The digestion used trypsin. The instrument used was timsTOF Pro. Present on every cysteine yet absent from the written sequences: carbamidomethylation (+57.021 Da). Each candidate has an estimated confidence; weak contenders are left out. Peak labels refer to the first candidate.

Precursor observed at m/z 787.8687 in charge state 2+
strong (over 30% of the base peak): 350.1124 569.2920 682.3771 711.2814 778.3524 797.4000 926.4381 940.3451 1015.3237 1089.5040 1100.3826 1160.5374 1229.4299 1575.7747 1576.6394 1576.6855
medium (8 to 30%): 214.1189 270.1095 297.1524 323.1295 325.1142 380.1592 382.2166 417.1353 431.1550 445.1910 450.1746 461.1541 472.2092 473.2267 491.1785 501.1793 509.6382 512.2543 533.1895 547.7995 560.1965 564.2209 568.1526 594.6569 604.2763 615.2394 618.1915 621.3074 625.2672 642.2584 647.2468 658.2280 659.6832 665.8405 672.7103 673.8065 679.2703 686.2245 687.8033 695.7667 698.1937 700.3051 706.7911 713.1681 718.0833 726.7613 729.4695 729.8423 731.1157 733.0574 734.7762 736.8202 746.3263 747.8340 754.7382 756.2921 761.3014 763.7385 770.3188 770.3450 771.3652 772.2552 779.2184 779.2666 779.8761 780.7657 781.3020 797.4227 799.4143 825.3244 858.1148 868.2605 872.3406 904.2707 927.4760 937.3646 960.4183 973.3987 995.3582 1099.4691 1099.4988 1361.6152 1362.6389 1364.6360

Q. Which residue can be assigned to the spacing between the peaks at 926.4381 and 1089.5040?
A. The observed gap, 163.0659, agrees with the residue mass of tyrosine (Y), 163.0633.

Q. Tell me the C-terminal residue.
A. K, that is, lysine.

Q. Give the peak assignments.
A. [(214.1189, "b2"), (569.2920, "y5"), (682.3771, "y6"), (761.3014, "b7-NH3"), (797.4000, "y7"), (926.4381, "y8"), (1089.5040, "y9"), (1160.5374, "y10"), (1361.6152, "y12")]

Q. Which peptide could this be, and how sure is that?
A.
1) VNSNAYEDITSAYK: 99%

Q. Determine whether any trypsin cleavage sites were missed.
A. There are none.